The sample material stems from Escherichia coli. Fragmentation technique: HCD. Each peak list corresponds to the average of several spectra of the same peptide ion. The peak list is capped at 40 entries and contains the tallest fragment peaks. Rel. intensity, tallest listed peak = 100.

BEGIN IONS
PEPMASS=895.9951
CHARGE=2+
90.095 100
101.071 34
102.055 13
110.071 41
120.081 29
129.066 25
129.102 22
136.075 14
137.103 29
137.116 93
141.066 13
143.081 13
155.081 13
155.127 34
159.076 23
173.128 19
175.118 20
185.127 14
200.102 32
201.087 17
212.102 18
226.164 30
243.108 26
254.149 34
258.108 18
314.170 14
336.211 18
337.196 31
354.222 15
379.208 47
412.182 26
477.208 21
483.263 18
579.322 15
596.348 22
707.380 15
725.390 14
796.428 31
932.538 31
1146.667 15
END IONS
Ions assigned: y1 +K[Label:13C(6)15N(2)] 155.13 | y2 +A 226.16 | y3 +Q 354.22 | y4 +E 483.26 | y5 +L 596.35 | y6 +E 725.39 | y7 +A 796.43 | y8 +K[Label:13C(6)15N(2)] 932.54 | y10 +TI 1146.67 | b2 +AS 159.08 | y1-H2O 137.12 | y3-H2O 336.21 | y3-NH3 337.20 | y5-NH3 579.32 | y6-H2O 707.38 | b2-H2O 141.07 | b3-H2O 254.15 | int. AEL 314.17 | imm Q 101.07 | imm E 102.06
Plausible peptides:
#1 ASLSGTQTIK[Label:13C(6)15N(2)]AELEQAK[Label:13C(6)15N(2)]	99%
Chemical formula: C63[13C]12H131N17[15N]4O28
Matched intensity: 49%
Cleavages seen: 10 of 16
Organism: Escherichia coli